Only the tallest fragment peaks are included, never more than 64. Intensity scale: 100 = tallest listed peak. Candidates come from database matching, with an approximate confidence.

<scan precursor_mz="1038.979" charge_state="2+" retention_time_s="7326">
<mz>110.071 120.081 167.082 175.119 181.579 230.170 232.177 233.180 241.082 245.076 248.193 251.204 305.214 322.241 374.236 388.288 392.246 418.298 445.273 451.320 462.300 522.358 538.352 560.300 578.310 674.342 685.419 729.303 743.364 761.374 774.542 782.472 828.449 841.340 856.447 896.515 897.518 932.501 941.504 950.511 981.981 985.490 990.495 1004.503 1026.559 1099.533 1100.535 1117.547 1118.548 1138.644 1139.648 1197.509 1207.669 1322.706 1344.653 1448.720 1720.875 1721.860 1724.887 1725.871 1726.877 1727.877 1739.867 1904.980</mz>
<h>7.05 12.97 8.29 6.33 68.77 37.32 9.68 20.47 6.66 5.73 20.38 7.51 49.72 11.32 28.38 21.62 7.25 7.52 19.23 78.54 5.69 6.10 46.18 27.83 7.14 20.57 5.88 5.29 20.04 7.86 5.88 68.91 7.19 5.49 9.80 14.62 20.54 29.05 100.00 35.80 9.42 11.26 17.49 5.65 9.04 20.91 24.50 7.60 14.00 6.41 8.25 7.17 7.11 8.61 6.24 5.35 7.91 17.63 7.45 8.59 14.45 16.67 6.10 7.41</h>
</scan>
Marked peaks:
  451.320 y1
  782.472 y4
  305.214 whole tag
  538.352 y2
  560.300 b3-H3PO4
  674.342 b4-H3PO4
  445.273 b2-H3PO4
  896.515 y5
  120.081 immonium F
  1139.648 y7 isotope
  1197.509 b8-H3PO4
  1207.669 y8-H3PO4
  1138.644 y7
  685.419 y3
  841.340 b5-H3PO4
Possible sequences:
- [+304.2071]-S[+79.9663]ADNS[+79.9663]LENPFSK[+304.2071], probability 0.99
Modifications: a TMTpro tag on the N-terminus, phosphorylation on S1, phosphorylation on S5 and a TMTpro tag on K12
Theoretical neutral mass: 2075.9463 Da
Intensity explained: 33%
Backbone bonds with an ion: 6 of 11
From protein: Disabled homolog 2 (Dab2, P98078)
Location: 727-738
Species: Mus musculus
Observed mass: 2075.943 Da

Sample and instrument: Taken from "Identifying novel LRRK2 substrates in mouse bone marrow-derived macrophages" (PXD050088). The biological material was derived from Mus musculus. The study asks how the Parkinson's disease-linked LRRK2 G2019S variant, and a kinase-dead D1994A mutant, change LRRK2 substrate phosphorylation in mouse bone marrow-derived macrophages after lysosomal damage. Wild-type and mutant macrophages, untreated or treated with LLOMe, were compared by TMTpro 16-plex proteomics and phosphoproteomics with four replicates per condition. Sample details: material: bone marrow-derived macrophages. Digestion of the proteins employed trypsin. Measured on Orbitrap Eclipse (HCD).